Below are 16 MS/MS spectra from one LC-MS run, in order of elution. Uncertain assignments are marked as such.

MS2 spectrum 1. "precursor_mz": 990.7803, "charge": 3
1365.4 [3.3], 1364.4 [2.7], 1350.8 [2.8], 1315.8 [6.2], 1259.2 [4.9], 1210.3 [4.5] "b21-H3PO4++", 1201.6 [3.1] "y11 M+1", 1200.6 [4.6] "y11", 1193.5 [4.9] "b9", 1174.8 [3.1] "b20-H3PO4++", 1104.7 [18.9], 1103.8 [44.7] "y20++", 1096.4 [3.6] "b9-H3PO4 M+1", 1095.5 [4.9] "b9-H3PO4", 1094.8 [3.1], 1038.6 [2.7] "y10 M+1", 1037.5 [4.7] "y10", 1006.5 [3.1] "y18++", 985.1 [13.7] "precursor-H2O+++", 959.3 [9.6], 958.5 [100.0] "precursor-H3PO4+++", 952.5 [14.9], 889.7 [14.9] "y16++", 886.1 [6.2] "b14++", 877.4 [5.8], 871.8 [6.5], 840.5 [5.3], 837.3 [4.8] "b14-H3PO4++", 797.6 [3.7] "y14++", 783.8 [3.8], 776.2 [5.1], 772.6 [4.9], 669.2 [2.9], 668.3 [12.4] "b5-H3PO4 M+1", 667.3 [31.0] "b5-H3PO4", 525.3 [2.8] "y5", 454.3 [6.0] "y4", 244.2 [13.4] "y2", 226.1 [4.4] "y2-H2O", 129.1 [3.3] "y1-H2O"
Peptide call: YRDYS[Phospho]PPYAPSHQQYSSSHNAPLPK 95%
Explained intensity: 75%; Protein's organism: Mus musculus; Order taken from the database: Y1-S5, Y8-A9, P10-S11, H12-Q14, S16-N20, P22-L23, P24-K25

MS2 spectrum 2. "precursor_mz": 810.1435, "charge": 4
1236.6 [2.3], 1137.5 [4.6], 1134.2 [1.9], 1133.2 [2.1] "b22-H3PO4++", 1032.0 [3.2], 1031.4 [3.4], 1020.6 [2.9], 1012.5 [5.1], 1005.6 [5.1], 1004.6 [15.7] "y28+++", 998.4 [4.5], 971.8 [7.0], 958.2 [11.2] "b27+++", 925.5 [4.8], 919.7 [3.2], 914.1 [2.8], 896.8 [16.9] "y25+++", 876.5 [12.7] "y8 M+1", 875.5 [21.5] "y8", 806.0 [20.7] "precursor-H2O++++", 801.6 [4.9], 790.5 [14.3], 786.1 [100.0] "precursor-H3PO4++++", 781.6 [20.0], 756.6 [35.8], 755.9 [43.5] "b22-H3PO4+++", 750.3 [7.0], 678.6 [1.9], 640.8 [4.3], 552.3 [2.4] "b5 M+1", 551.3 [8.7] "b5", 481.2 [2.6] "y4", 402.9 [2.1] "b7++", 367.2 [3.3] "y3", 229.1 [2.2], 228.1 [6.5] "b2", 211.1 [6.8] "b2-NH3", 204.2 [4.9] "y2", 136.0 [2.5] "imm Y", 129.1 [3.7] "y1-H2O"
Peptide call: ARPPEPRPPSTPAPPVRDSCSS[Phospho]PPSLNYGK 55%; ARPPEPRPPSTPAPPVRDSCS[Phospho]SPPSLNYGK 15%; ARPPEPRPPSTPAPPVRDS[Phospho]CSSPPSLNYGK 10%; ARPPEPRPPST[Phospho]PAPPVRDSCSSPPSLNYGK 5%

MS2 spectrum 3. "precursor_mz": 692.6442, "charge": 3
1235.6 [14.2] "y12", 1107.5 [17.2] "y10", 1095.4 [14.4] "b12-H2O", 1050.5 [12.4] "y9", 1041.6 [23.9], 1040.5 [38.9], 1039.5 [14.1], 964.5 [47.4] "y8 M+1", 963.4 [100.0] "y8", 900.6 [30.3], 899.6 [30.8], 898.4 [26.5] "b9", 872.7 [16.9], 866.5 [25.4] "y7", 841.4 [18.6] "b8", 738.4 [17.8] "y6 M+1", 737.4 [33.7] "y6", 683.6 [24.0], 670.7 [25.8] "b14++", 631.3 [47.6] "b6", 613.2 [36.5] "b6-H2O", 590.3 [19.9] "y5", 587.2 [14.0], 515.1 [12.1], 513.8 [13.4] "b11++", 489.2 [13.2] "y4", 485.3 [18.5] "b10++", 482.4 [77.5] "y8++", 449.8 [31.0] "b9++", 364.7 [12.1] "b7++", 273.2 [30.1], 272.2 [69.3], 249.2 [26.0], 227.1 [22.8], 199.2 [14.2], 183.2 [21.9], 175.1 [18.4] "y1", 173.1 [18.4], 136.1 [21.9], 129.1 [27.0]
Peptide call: HGS[Phospho]PTAPIGAGSPEFTEQGR 90%
Explained intensity: 58%; Protein's organism: Mus musculus; Order taken from the database: H1-A6, E17-G19

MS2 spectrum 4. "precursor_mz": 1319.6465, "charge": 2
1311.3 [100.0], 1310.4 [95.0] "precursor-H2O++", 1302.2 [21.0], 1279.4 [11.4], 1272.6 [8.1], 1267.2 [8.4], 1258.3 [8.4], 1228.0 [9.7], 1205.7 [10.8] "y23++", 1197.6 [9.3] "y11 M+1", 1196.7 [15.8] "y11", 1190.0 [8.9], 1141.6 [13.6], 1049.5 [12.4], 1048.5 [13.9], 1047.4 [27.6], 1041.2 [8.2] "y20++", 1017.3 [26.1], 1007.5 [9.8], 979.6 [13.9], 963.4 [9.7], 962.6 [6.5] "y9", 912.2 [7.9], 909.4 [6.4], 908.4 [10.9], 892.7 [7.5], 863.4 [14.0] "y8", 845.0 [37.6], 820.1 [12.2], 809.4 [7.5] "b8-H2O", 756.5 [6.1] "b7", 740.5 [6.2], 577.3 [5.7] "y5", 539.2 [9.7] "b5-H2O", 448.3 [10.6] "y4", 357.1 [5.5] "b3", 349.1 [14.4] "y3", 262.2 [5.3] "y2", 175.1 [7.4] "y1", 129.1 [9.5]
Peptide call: QVESLKAANAAENDFSVSQAEVSSR picked at isotope +1 95%
Explained intensity: 37%; Protein's organism: Mus musculus; Order taken from the database: Q1-V2, S4-L5, K6-A7, A8-D14, F15-S16, S18-A20

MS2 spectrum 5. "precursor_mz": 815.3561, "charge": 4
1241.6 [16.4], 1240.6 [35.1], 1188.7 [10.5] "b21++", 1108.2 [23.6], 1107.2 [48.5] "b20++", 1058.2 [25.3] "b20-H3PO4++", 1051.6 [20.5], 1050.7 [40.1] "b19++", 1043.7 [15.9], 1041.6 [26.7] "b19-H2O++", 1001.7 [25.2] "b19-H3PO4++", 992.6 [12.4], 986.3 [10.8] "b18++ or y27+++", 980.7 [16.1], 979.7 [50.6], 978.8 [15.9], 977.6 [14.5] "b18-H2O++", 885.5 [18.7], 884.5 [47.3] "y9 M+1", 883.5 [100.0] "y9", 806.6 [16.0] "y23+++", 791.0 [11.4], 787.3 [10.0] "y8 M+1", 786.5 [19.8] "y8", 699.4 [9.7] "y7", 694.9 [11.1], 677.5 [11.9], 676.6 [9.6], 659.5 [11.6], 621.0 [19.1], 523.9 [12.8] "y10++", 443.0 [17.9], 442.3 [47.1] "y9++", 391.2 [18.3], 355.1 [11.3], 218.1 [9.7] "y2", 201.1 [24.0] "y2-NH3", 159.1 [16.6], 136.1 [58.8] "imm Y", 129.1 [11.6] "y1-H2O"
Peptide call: TSDHFS[Phospho]SMGSIDSLDHSSQLYPSGHLSSAK 15%; TSDHFSSMGSIDSLDHS[Phospho]SQLYPSGHLSSAK 15%; TS[Phospho]DHFSSMGSIDSLDHSSQLYPSGHLSSAK 10%; TSDHFSSMGSIDSLDHSS[Phospho]QLYPSGHLSSAK 10%

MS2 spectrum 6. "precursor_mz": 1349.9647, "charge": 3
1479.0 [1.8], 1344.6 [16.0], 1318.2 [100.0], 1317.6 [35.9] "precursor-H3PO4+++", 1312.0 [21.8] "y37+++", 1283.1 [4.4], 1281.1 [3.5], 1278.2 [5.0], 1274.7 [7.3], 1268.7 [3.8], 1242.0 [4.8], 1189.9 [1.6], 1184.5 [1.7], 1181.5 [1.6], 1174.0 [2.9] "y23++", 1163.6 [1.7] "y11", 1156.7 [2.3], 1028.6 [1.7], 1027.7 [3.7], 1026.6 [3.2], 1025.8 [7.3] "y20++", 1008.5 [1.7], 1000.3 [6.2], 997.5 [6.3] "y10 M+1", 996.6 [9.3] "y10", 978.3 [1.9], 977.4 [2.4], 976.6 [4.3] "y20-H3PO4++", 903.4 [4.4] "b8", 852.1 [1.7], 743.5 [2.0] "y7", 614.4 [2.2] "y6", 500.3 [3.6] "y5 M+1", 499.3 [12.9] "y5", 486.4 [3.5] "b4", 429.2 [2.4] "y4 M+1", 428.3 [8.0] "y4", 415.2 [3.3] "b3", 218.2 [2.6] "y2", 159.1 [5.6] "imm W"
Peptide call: DLWASKSDNEETLGRPAQPPNAGESPHS[Phospho]PGVEDAPIAK 65%; DLWASKSDNEETLGRPAQPPNAGES[Phospho]PHSPGVEDAPIAK 20%
Protein's organism: Mus musculus

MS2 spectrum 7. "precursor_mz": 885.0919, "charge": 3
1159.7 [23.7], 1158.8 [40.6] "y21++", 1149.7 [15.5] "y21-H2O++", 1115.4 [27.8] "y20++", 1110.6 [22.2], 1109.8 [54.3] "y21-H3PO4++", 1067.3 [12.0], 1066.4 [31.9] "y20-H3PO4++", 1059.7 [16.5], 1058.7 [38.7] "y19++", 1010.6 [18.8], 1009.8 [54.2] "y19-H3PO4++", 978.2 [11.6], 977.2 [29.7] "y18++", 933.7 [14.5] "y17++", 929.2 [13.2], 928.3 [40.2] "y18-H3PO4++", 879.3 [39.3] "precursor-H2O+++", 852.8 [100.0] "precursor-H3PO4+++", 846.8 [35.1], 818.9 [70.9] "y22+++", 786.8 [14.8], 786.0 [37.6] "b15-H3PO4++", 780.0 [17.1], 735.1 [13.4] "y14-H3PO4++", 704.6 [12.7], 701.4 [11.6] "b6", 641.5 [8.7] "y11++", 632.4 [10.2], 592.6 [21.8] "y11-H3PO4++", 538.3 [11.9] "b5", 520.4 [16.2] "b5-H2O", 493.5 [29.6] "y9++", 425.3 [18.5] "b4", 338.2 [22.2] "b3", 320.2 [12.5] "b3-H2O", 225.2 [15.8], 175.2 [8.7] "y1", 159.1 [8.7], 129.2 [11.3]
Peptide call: ISHSLYSGIEGLDES[Phospho]PTRNAALSR 75%; ISHSLYSGIEGLDESPTRNAALS[Phospho]R 5%

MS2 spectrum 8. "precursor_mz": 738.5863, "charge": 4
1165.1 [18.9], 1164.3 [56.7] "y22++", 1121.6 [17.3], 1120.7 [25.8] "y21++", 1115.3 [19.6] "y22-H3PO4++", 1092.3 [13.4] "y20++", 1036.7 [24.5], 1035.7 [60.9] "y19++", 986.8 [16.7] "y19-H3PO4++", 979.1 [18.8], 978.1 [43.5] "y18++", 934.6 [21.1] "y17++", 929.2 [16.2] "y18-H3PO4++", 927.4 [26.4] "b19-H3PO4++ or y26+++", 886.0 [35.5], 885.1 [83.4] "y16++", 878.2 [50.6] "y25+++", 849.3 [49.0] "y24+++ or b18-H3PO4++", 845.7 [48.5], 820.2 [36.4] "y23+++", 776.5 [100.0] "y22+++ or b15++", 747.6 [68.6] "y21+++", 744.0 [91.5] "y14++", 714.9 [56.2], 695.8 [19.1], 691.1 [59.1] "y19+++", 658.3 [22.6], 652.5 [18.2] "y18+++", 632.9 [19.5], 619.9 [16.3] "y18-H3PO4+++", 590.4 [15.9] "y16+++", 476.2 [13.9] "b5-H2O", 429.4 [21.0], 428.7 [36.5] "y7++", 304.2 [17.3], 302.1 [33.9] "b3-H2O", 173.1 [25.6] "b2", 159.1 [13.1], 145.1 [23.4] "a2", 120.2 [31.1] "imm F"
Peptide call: ATFSSMSGLDSVS[Phospho]DSGEGRGSPLREVSR 45%; ATFSSMSGLDSVSDSGEGRGS[Phospho]PLREVSR 25%; ATFSSMSGLDSVSDS[Phospho]GEGRGSPLREVSR 10%
Protein's organism: Mus musculus

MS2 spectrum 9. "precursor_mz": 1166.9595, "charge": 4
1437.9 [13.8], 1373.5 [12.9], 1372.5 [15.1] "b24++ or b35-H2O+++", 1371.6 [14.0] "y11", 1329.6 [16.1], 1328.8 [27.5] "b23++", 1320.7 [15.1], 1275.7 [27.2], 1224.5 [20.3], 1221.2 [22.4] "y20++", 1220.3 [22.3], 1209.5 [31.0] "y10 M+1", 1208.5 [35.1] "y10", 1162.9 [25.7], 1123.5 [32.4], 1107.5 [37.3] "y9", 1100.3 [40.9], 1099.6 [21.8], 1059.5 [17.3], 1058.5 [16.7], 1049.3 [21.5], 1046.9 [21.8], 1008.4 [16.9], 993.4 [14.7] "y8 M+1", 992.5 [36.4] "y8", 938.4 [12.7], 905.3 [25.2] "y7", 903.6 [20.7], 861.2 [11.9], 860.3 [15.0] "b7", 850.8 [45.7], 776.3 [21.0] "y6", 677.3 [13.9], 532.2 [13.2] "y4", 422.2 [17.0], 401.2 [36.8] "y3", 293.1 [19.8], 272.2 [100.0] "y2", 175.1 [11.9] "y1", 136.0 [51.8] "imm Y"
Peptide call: KNEEMEVM[Oxidation]EVEDEGRSGEESESESEYEEYTDSEDEMEPR picked at isotope +1 75%; KN[Deamidated]EEMEVM[Oxidation]EVEDEGRSGEESESESEYEEYTDSEDEMEPR 10%; KNEEM[Oxidation]EVMEVEDEGRSGEESESESEYEEYTDSEDEMEPR picked at isotope +1 5%
Protein's organism: Mus musculus

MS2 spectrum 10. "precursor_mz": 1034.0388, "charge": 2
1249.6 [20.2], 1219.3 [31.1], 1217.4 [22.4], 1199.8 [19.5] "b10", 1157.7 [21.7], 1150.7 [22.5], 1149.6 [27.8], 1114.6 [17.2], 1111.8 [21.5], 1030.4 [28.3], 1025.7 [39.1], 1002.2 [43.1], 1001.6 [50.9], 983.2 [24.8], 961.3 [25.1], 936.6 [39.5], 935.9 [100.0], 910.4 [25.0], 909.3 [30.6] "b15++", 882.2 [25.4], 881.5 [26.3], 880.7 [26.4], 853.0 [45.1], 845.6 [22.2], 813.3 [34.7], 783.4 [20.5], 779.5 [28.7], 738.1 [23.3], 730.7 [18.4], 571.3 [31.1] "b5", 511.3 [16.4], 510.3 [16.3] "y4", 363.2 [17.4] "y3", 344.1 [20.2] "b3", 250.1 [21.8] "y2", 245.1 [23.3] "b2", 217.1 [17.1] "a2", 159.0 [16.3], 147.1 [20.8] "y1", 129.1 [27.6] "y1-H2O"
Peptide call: IMVVKDVEREDIEFICK picked at isotope +1 99%
Explained intensity: 22%; Protein's organism: Mus musculus; Order taken from the database: I1-M2, V4-K5, D6-E10, D11-E13

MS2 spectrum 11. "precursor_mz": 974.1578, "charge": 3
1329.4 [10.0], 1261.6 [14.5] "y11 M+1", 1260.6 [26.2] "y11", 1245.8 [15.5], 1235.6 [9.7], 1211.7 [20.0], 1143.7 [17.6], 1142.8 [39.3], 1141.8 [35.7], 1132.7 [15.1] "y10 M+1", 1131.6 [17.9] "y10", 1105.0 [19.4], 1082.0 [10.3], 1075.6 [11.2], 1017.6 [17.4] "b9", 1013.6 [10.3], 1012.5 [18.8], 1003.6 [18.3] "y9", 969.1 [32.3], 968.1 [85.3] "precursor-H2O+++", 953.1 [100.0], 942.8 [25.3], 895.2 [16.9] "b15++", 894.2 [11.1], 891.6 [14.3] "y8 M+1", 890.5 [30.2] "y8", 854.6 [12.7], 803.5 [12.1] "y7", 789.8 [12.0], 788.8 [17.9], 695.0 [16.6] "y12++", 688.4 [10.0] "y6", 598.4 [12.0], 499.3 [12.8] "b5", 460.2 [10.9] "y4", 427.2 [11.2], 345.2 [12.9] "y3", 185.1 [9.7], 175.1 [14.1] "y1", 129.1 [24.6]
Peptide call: KGISLNM[Oxidation]EQWSQLKEQISDIDDAVR picked at isotope +1 98%
Explained intensity: 42%; Protein's organism: Mus musculus; Order taken from the database: K1-L5, N6-Q9, W10-L13, I20-D21, A23-V24

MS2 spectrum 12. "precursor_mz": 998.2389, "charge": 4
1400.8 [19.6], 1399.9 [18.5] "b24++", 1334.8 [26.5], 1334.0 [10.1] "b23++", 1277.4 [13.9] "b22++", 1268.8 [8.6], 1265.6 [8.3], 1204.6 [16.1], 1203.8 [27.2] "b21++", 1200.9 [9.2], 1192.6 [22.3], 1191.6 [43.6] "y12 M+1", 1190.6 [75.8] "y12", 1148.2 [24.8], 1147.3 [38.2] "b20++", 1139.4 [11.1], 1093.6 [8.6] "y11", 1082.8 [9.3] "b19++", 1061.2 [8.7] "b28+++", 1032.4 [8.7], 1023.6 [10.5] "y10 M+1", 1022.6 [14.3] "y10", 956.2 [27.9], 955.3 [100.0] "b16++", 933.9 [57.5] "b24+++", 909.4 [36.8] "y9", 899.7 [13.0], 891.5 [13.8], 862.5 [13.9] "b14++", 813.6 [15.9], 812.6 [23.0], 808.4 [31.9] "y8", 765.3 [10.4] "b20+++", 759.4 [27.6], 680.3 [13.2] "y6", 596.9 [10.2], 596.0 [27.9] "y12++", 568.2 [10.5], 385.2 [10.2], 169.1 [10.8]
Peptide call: KLNTHNRNEPEYNIGQPGTEIFNMPAITGAGLMTCR picked at isotope +2 70%; KLNTHNRNEPEYN[Deamidated]IGQPGTEIFNMPAITGAGLMTCR picked at isotope +1 5%

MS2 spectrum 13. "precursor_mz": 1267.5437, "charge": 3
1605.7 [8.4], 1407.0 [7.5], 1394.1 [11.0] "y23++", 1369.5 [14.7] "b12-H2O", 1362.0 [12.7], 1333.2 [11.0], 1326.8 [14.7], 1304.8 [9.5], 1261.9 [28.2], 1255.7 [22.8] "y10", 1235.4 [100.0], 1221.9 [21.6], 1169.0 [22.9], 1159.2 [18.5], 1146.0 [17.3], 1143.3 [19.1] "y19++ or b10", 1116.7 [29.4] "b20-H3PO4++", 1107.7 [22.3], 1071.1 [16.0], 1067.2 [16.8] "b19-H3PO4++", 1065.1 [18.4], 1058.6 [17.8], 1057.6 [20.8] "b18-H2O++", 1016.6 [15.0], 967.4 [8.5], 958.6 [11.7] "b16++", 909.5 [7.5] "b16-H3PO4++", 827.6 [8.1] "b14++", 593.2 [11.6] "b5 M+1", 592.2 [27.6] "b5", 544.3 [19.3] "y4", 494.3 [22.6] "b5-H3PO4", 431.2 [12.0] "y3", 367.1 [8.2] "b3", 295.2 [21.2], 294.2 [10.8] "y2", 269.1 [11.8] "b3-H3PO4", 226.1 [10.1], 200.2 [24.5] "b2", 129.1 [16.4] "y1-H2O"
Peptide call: AKS[Phospho]PQPPVEEEDEHFDDTVVCLDTYNCDLHFK 90%
Explained intensity: 45%; Protein's organism: Mus musculus; Order taken from the database: A1-K2, P4-Q5, P6-E9, E10-H14, F15-D16, D17-L22, D23-D28, F31-K32

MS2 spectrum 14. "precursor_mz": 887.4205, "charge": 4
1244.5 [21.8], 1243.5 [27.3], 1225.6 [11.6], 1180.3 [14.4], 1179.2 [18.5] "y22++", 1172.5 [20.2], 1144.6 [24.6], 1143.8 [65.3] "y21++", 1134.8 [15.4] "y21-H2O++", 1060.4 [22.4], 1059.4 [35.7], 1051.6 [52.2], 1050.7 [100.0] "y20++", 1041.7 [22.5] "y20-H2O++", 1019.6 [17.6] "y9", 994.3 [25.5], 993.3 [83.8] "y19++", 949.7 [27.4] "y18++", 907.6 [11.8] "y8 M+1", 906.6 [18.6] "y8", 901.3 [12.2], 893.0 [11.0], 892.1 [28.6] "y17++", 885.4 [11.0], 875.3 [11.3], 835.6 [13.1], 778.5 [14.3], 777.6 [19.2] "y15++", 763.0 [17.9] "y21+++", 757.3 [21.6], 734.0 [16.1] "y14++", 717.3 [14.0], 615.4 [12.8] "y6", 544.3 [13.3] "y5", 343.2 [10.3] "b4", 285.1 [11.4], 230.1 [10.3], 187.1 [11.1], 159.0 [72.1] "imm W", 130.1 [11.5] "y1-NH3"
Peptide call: LGATPEM[Oxidation]DEDLAWDSDNDSSSSSVLQYAGVLKK picked at isotope +2 85%
Explained intensity: 59%; Order taken from the database: L1-T4, P5-L11, N17-D18, S20-V24, Q26-Y27, G29-K33

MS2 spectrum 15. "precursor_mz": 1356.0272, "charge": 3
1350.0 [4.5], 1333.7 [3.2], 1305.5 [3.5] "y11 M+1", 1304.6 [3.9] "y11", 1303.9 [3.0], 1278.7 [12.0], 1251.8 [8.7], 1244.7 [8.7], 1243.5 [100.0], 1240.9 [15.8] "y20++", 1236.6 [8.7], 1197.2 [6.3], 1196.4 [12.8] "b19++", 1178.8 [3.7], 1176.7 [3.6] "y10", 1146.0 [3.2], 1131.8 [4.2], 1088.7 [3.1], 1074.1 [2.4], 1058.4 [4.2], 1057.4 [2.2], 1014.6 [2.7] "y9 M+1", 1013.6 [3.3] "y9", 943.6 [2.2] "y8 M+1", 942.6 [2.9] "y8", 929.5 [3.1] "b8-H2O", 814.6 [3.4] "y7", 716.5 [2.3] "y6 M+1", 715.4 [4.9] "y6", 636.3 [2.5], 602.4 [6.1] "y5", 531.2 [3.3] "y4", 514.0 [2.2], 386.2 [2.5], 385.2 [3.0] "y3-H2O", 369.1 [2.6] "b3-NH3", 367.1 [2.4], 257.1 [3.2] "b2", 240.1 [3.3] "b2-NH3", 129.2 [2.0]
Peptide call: QQELTALYQMQHLQYQQFLIQQQYAQVLAQQQK picked at isotope +1 85%
Explained intensity: 31%; Protein's organism: Mus musculus; Order taken from the database: E3-L13, Q14-L19, I20-Q22, Q30-K33

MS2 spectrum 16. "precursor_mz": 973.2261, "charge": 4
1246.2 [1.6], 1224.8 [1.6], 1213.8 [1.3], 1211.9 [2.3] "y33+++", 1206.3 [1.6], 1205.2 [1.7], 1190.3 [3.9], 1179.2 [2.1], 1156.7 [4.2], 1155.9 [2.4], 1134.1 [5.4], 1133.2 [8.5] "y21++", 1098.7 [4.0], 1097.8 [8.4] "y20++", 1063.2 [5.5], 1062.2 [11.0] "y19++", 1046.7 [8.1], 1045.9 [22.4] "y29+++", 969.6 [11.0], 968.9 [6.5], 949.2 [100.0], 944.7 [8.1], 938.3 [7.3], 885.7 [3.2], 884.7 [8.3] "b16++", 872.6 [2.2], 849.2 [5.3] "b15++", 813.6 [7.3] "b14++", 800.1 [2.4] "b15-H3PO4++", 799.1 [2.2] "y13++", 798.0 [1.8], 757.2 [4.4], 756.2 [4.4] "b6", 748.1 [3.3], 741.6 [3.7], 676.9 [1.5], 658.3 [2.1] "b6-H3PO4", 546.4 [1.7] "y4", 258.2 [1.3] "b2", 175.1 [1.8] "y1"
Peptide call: RTS[Phospho]SEDLRDATSLLAAGEGGLLDEVEPLRPDELER 40%; RTSS[Phospho]EDLRDATSLLAAGEGGLLDEVEPLRPDELER 40%

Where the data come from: Organism: Mus musculus. Recorded for this sample: strain: TX1072 female embryonic stem cell line or derived clone; material: embryonic stem cell nuclear extract; extract: anti-FLAG immunoprecipitation, on-bead digest. Protease for the digest: trypsin. Acquired on Orbitrap Fusion with HCD. Fragment masses are of low resolution, good to about 0.5 m/z.